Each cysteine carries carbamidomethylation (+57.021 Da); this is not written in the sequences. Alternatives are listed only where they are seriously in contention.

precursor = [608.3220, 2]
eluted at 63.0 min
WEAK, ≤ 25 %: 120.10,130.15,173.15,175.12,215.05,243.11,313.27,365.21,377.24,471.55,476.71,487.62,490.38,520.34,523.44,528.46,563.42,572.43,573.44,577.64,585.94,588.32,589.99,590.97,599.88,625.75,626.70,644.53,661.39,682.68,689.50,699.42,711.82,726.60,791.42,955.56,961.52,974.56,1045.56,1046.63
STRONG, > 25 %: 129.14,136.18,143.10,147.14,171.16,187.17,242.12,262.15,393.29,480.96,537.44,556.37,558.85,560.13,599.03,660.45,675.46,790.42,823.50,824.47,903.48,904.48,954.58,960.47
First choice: AAIHYGILDDK
Assignment confidence: 0.99
Molecular formula: C55H86N14O17
Organism: Homo sapiens
Observed mass: 1214.629 Da
Order taken from the database: G6-I7
Peak labels:
y1-H2O	129.14
Y immonium	136.18
b2	143.10
y1	147.14
y2	262.15
a4	365.21
y3	377.24
b4	393.29
y8^2	480.96
y4	490.38
y9^2	537.44
b5	556.37
y6	660.45
y6 13C	661.39
b7	726.60
y7	823.50
y7 13C	824.47
b9	954.58
b9 13C	955.56
y8	960.47
y8 13C	961.52

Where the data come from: The sample originates from Homo sapiens. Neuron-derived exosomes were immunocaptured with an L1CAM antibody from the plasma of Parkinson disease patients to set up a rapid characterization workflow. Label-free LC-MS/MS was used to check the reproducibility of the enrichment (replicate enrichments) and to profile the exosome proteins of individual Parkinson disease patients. Conditions of this sample: material: neuron-derived exosomes from blood plasma; extract: L1CAM immunocapture, S-trap tryptic digest. Protein digestion was performed with trypsin. MS2 spectra: HCD, acquired on Orbitrap Fusion. Fragment m/z values are accurate only to about 0.5.